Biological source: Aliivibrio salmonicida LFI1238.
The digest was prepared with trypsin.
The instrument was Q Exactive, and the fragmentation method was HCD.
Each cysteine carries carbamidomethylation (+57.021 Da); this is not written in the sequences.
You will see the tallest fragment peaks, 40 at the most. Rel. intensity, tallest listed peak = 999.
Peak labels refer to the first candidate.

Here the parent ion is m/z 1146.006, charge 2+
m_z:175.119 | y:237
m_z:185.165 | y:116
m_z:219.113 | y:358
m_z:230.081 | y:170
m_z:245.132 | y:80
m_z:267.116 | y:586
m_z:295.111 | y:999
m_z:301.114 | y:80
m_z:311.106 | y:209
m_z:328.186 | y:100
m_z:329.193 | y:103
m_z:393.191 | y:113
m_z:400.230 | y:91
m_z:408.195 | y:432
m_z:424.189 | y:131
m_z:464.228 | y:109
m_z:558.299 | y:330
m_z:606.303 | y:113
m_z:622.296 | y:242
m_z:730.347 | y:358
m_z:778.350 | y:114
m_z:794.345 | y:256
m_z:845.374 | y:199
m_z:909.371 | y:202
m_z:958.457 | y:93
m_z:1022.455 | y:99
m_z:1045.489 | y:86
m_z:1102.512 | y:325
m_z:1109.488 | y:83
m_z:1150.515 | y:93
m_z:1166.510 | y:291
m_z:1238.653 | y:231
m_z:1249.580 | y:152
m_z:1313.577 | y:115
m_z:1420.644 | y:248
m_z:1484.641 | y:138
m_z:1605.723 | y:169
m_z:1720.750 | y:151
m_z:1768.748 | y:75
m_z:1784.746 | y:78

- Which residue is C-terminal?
  Arginine, written R.

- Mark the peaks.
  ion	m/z
y1 +R	175.119
y3 +AM[Oxidation]	393.191
y4 +A	464.228
y8	794.345
y9 +D	909.371
y10 +I	1022.455
y11 +S	1109.488
y12 +G	1166.510
y13 +F	1313.577
y15 +GN	1484.641
y18 +DGQ	1784.746
b2 +YM	295.111
b3 +L	408.195
y3-CH4SO	329.193
y4-CH4SO	400.230
y6-CH4SO	558.299
y8-CH4SO	730.347
y9-CH4SO	845.374
y10-CH4SO	958.457
y11-CH4SO	1045.489
y12-CH4SO	1102.512
y13-CH4SO	1249.580
y15-CH4SO	1420.644
y17-CH4SO	1605.723
y18-CH4SO	1720.750
a2	267.116
int. ML	245.132
int. DGQ	301.114
int. LVD	328.186

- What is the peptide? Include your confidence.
  1. YMLVDGQGNFGSIDGDSAAAM[Oxidation]R | 99%

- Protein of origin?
  DNA gyrase subunit A (gyrA, B6EN41), residues 106 to 127.

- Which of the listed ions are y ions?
  y1, y3, y4, y8, y9, y10, y11, y12, y13, y15 and y18.

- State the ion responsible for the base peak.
  The signal at m/z 295.111 is annotated b2: the first 2 residues (YM), charge 1+.